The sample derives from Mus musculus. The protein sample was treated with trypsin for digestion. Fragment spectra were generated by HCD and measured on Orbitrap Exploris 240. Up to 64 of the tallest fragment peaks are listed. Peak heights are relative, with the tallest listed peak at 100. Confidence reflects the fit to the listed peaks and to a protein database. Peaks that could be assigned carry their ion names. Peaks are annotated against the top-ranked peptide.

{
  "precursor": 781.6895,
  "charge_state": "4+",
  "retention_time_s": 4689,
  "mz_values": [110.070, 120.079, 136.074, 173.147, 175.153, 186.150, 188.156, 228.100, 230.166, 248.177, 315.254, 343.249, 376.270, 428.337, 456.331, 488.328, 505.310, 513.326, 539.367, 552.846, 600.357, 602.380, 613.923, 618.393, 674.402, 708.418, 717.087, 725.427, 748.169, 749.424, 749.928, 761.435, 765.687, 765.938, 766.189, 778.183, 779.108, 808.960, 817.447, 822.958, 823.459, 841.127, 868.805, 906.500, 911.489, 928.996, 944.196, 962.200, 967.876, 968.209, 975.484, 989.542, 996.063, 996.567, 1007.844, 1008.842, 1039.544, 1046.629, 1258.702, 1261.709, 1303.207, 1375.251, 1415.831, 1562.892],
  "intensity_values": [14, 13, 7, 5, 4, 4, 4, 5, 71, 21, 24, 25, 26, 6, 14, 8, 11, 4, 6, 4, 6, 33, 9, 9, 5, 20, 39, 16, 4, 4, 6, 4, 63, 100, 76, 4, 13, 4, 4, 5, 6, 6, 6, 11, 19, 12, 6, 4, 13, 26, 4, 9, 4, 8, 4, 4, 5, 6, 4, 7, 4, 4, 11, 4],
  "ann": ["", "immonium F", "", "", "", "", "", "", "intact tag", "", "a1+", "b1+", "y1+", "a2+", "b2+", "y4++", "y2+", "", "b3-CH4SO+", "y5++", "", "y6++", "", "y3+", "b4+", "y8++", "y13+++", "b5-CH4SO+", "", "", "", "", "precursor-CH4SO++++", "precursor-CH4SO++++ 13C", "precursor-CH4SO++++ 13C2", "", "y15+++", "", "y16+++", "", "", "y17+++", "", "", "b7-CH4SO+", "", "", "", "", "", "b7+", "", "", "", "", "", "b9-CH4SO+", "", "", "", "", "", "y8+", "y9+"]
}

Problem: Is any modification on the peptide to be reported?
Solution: Yes, specifically a TMT 6/10/11-plex tag on the N-terminus, oxidation on M3, a TMT 6/10/11-plex tag on K11, a TMT 6/10/11-plex tag on K17 and a TMT 6/10/11-plex tag on K20.

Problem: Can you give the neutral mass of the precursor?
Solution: By the relation M = (m/z − 1.00728) × 4, M is 3122.729 Da.

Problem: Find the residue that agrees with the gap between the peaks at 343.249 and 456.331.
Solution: Here the gap is 113.082, a match for leucine or isoleucine (L/I) with its residue mass of 113.084.

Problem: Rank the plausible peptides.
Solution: {"(tmt)-ILM(ox)ADADGATK(tmt)FPDVEK(tmt)LEK(tmt)": "almost certain"}

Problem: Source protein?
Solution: Dolichyl-phosphate beta-glucosyltransferase (Alg5, Q9DB25), residues 159 to 178.

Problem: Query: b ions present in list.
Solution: b1, b2, b4 and b7.

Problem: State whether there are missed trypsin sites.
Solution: The sequence shows 2: after K11 and K17.

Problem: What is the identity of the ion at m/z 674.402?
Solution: That's b4+ at m/z 674.402, in other words the first 4 residues (ILMA), charge 1+.